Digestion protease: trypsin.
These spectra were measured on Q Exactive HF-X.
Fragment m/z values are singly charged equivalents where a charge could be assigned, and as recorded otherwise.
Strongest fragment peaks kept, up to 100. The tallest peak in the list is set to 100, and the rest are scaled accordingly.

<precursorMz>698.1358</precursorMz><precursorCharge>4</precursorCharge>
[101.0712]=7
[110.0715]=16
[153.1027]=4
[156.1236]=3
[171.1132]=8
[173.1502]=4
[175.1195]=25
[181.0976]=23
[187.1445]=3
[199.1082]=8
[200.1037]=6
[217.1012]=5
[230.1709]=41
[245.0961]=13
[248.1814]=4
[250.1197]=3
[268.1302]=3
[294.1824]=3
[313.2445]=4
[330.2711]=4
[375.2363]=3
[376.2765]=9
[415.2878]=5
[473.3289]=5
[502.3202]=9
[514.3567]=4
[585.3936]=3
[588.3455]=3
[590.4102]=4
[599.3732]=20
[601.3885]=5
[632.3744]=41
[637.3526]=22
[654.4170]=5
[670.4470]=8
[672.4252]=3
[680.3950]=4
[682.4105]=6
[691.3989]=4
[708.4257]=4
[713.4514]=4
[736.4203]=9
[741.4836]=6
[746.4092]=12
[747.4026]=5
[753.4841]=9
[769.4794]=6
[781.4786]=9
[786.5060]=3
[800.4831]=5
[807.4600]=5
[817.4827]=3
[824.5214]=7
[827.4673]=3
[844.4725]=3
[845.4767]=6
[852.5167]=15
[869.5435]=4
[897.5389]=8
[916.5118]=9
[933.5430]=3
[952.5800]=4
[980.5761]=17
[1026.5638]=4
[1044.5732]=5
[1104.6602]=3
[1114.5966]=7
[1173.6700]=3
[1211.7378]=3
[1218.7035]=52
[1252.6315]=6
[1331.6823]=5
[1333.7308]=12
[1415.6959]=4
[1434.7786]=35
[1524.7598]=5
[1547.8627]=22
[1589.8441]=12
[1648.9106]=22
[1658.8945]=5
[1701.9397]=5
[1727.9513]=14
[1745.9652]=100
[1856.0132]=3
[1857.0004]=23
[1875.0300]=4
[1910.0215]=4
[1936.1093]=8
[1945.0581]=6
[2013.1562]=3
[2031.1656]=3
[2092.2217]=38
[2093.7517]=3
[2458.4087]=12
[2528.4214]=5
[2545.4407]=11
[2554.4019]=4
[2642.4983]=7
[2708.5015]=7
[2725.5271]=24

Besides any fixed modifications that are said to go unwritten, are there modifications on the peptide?
Yes, the peptide carries oxidation on M1, a TMT 6/10/11-plex tag on K5 and a TMT 6/10/11-plex tag on K15.

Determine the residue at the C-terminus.
R (arginine).

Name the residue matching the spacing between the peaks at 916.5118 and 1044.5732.
For a gap of 128.0614, the match is glutamine (Q), with residue mass 128.0586.

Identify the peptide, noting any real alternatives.
M[+15.9949]PSGK[+229.1629]VAQPTITDNK[+229.1629]DGTVTVR (confidence 0.85); or MP[+15.9949]SGK[+229.1629]VAQPTITDNK[+229.1629]DGTVTVR (confidence 0.15)
Too few site-determining ions to place the modification firmly.

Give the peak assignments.
- Imm-Q, 101.07
- internal VA, 171.11
- y1, 175.12
- b2-64, 181.10
- internal PT, 199.11
- internal AQ, 200.10
- a2, 217.10
- intact tag, 230.17
- b2, 245.10
- b3-64, 268.13
- y3, 375.24
- internal GK[+229.1629], 415.29
- internal SGK[+229.1629], 502.32
- internal GK[+229.1629]V, 514.36
- internal GK[+229.1629]VA, 585.39
- internal PSGK[+229.1629], 599.37
- internal SGK[+229.1629]V, 601.39
- y6, 632.37
- b5-64, 682.41
- b5, 746.41
- y7, 747.40
- internal PSGK[+229.1629]VA, 769.48
- b6-64, 781.48
- a6, 817.48
- b6-18, 827.47
- b6, 845.48
- b7-64, 852.52
- b7, 916.51
- b8-64, 980.58
- b8-18, 1026.56
- b8, 1044.57
- y8, 1104.66
- y9, 1218.70
- y10, 1333.73
- y11, 1434.78
- y12, 1547.86
- y13, 1648.91
- y14-18, 1727.95
- y14, 1745.97
- y15-18, 1856.01
- y15-17, 1857.00
- y16, 1945.06
- y19, 2458.41
- y20-17, 2528.42
- y20, 2545.44
- y21, 2642.50

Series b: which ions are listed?
b2, b5, b6, b7 and b8.

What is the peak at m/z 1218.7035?
m/z: 1218.7035 | Ion: y9 | Description: the last 9 residues (NKDGTVTVR), charge 1+

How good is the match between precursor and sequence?
Theory gives m/z 698.1362; the error is then -0.6 ppm.

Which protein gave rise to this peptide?
Filamin-A (FLNA, P21333), residues 1810 to 1831.